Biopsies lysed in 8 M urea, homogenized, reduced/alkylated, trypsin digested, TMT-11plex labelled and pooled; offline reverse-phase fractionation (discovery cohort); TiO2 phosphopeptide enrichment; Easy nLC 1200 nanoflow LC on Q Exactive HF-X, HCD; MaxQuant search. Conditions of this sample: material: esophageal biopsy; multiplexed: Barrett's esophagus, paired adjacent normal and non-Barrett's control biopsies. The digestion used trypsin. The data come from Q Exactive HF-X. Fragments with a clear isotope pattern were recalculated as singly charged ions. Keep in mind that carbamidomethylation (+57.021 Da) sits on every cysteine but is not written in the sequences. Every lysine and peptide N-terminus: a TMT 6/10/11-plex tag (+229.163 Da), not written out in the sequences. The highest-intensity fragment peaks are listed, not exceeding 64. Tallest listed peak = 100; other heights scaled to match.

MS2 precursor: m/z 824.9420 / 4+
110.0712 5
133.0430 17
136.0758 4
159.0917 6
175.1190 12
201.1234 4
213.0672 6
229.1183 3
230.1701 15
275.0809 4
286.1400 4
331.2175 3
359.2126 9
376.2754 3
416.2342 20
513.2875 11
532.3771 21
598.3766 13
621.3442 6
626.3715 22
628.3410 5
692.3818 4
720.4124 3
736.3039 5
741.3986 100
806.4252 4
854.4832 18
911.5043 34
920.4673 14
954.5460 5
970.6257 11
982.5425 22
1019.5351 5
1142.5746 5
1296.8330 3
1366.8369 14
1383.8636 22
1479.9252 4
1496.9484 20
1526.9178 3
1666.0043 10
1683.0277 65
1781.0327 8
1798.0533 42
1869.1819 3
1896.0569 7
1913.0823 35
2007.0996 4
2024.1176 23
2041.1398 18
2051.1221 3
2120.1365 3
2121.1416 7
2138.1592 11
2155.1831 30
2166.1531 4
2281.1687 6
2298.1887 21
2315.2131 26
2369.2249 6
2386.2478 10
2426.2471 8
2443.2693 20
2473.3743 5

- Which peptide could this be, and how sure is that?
  EGPIDLGACNQDDWISAVRPVIEKR
Probability correct: 99%
Close rivals: none in contention

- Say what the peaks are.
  {"741.3986": "b5", "1683.0277": "y12", "1798.0533": "y13", "1913.0823": "y14", "911.5043": "b7", "2155.1831": "y16", "2315.2131": "y17", "2024.1176": "y15-NH3", "982.5425": "b8", "1383.8636": "y10", "626.3715": "b4", "2298.1887": "y17-NH3", "532.3771": "y2", "416.2342": "b2", "1496.9484": "y11", "2443.2693": "y19", "2041.1398": "y15", "854.4832": "b6", "133.0430": "C(cam) immonium", "230.1701": "whole tag", "1366.8369": "y10-NH3", "598.3766": "a4", "175.1190": "y1", "513.2875": "b3", "970.6257": "y6", "2138.1592": "y16-NH3", "1666.0043": "y12-NH3", "2386.2478": "y18", "359.2126": "b1", "1781.0327": "y13-NH3", "2426.2471": "y19-NH3", "1896.0569": "y14-NH3", "159.0917": "W immonium", "2369.2249": "y18-NH3", "954.5460": "a8", "1142.5746": "b9", "275.0809": "internal-CN", "286.1400": "internal-DLG", "1479.9252": "y11-NH3", "201.1234": "internal-IS", "1296.8330": "y9", "229.1183": "internal-ID", "331.2175": "y3 2+"}

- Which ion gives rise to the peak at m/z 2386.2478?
  For m/z 2386.2478, the assignment is y18: the last 18 residues (ACNQDDWISAVRPVIEKR), charge 1+.